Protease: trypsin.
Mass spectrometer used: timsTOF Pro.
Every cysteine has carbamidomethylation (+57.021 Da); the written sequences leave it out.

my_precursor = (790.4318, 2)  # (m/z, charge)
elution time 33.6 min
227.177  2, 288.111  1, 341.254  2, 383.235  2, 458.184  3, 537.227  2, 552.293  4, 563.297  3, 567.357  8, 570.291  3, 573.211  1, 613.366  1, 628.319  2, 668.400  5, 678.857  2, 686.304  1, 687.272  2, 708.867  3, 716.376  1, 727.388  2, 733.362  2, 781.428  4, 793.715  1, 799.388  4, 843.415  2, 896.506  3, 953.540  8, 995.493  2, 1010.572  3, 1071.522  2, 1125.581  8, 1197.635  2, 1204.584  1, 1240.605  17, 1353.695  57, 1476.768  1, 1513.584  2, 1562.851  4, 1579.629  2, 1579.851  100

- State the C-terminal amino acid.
  The residue is lysine (K).

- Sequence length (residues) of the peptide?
  The peptide is 15 residues long.

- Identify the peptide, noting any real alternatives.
  LILDDGGDLTALVHK - 99%

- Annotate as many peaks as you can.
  {"383.235": "y3", "567.357": "y5", "668.400": "y6", "896.506": "y8", "953.540": "y9", "1010.572": "y10", "1125.581": "y11", "563.297": "y11++", "1240.605": "y12", "1353.695": "y13", "227.177": "b2", "799.388": "b8", "1197.635": "b12", "552.293": "b5-H2O", "995.493": "b10-H2O", "781.428": "p-H2O++"}

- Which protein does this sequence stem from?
  Adenosylhomocysteinase (PDIGIT_LOCUS579, A0A9W4XDB4), residues 182 to 196.

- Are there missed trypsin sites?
  No missed sites.

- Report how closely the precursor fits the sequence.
  The computed m/z is 790.4381; the error is therefore -8.0 ppm.

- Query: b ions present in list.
  b2, b8 and b12.